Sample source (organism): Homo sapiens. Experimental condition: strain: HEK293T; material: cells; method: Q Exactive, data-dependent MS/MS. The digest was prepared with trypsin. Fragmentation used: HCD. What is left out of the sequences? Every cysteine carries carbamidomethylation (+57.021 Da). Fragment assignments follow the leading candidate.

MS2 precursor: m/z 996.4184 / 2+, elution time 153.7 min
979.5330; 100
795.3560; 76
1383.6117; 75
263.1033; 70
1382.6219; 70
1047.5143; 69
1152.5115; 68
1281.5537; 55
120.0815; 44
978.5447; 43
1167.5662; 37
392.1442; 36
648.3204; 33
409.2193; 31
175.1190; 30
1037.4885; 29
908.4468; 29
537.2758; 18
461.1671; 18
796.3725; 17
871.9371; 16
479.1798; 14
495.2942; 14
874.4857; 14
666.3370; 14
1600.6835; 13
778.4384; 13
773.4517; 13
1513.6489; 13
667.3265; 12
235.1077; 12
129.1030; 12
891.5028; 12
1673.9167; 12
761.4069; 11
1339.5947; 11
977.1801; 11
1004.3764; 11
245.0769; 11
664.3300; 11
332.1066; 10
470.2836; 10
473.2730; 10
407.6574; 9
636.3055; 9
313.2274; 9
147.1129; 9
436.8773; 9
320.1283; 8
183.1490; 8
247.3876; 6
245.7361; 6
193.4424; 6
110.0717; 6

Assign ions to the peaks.
y1+ 175.1190, y3+ 409.2193, y4+ 537.2758, y6+ 795.3560, y7+ 908.4468, y8+ 1037.4885, y9+ 1152.5115, y10+ 1281.5537, y11+ 1382.6219, y12+ 1513.6489, y13+ 1600.6835, b2+ 263.1033, b3+ 392.1442, b4+ 479.1798, y5-H2O+ 648.3204, b4-H2O+ 461.1671, a2+ 235.1077, internal DE 245.0769, internal SMT 320.1283, internal DES 332.1066, imm(F) 120.0815

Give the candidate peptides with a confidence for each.
FDESMTEDEIEEQSFR
Reliability: 99%

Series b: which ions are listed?
b2, b3 and b4.